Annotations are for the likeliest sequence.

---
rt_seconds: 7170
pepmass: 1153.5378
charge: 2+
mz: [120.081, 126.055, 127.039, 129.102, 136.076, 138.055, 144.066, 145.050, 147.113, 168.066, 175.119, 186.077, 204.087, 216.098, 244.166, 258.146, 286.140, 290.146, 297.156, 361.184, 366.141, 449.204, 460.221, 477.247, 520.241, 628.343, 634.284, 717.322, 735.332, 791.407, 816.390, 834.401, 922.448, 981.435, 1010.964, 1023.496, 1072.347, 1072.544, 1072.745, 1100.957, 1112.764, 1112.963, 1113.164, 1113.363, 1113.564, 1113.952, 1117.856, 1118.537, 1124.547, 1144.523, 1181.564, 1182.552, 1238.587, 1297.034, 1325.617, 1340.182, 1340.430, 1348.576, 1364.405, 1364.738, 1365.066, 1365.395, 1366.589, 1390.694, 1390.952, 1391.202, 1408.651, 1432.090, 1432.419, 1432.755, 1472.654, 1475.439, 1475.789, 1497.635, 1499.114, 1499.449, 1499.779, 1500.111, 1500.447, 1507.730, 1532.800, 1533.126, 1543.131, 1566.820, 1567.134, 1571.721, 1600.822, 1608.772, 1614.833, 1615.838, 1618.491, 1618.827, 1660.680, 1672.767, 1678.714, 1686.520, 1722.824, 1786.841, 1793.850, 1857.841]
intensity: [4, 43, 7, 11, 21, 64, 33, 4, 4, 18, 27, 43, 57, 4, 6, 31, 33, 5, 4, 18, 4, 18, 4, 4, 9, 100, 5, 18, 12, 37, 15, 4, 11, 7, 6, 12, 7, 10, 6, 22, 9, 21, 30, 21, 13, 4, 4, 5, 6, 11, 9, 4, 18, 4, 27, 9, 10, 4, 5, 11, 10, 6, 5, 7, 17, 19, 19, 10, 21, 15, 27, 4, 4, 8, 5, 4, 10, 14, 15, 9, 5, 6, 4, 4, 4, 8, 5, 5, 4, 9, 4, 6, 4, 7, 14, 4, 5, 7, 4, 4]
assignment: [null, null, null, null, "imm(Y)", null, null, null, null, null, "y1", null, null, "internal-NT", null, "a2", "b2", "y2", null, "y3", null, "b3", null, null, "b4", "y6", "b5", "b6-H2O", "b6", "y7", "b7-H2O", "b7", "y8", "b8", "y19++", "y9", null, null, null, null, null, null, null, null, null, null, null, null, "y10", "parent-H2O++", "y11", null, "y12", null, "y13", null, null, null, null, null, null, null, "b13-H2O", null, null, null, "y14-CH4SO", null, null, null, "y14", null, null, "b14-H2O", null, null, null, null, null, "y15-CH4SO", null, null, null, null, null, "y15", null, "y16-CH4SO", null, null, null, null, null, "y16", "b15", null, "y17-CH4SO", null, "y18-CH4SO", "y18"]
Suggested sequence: [Carbamidomethyl]-DLYANTVM[Oxidation]SGGTTMYPGIADR, probability 0.50; else D[Carbamidomethyl]LYANTVM[Oxidation]SGGTTMYPGIADR, probability 0.15
Too few site-determining ions to place the modification firmly.
Precursor neutral mass: 2305.061 Da

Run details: The sample under study is from Bombyx mori. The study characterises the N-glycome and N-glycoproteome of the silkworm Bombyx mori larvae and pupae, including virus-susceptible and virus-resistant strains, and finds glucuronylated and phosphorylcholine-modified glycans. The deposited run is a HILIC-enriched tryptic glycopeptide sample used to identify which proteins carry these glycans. The sample: extract: HILIC glycopeptide enrichment, trypsin in-solution digest. Digested with trypsin. Recorded with HCD fragmentation (instrument: Q Exactive HF).